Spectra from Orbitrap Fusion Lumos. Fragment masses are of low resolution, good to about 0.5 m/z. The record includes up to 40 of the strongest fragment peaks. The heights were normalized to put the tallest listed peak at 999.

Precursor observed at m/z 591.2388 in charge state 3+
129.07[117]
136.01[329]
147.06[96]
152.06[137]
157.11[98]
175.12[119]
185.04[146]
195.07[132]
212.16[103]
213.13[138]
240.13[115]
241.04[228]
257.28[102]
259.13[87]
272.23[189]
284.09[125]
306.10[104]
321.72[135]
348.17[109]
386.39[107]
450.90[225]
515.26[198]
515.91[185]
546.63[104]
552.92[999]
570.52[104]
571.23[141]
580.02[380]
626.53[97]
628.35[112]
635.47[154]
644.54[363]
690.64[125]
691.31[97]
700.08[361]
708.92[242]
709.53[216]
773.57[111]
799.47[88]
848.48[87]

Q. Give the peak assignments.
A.
157.11: y1-H2O
175.12: y1
240.13: b2-H2O
241.04: b2-NH3
257.28: y4-H3PO4^2
386.39: y6-H3PO4^2
450.90: y7-H3PO4^2
515.26: y8-H3PO4^2
580.02: y9-H3PO4^2
644.54: y10-H3PO4^2
708.92: y11-H3PO4^2
773.57: y12-H3PO4^2
799.47: b12^2

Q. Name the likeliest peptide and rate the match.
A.
1) QEEEEEEEERLS[+79.9663]R - 0.99